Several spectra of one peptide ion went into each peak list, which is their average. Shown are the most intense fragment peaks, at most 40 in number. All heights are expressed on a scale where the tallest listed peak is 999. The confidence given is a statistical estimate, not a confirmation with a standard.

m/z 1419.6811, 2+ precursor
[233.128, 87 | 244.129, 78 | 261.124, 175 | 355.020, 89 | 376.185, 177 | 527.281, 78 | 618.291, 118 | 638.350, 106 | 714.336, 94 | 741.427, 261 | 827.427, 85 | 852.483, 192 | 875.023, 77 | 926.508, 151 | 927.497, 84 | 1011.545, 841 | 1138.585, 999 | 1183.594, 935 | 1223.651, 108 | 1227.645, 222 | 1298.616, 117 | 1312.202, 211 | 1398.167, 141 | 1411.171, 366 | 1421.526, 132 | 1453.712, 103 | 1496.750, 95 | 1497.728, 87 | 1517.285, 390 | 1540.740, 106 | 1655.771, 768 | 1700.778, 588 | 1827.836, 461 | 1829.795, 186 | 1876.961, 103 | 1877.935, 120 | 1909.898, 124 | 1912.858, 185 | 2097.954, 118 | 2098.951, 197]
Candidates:
1. ATVIRAEGQPDAAMEDGDALIFMNFR (prob. 90%)
Modifications: none; Intensity explained: 67%; Protein: 2,3-bisphosphoglycerate-independent phosphoglycerate mutase (gpmI, P37689); Residues: 238-263; Taxon: Escherichia coli
What each peak is: y5 = 714.336, y6 = 827.427, y8 = 1011.545, y10 = 1183.594, y11 = 1298.616, y15 = 1700.778, y17 = 1912.858, y19 = 2097.954, b7 = 741.427, b9 = 926.508, b11 = 1138.585, b15 = 1540.740, b16 = 1655.771, b18 = 1827.836, p-NH3²⁺ = 1411.171, b9 iso1 = 927.497, y19 iso1 = 2098.951

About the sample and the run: The sample was sourced from Escherichia coli. Frag. method: HCD.